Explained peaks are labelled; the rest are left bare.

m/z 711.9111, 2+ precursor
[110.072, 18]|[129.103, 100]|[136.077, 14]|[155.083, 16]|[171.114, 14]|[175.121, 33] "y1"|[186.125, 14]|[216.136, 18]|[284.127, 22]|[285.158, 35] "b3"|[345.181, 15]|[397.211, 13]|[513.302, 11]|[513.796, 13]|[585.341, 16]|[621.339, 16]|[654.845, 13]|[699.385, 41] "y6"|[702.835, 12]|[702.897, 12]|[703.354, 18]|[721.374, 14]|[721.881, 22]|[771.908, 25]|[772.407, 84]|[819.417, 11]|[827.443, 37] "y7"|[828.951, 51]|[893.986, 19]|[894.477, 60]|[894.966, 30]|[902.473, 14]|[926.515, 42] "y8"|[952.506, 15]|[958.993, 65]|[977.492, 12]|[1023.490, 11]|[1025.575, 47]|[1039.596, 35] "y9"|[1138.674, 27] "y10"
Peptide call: QGVVLVQPEQAVR
Match probability: 0.99
Alternative assignments: n/a
Elemental formula: C62H107N19O19; Error: +6.0 ppm; Share of listed intensity explained: 23%; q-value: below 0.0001; Precursor neutral mass: 1421.808 Da

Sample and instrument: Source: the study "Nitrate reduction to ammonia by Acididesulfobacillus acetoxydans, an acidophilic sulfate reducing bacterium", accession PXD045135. Taxonomy: Acididesulfobacillus acetoxydans. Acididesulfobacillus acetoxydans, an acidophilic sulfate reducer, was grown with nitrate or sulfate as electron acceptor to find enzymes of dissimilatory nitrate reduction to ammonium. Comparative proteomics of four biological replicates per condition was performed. Sample conditions: strain: DSM 29876; material: cells; medium: anoxic basal medium with glycerol and yeast extract; time: mid-exponential phase; treatment: nitrate as electron acceptor (20 mM nitrate). Protein cleavage by trypsin. Data were collected with HCD fragmentation on Orbitrap Exploris 480.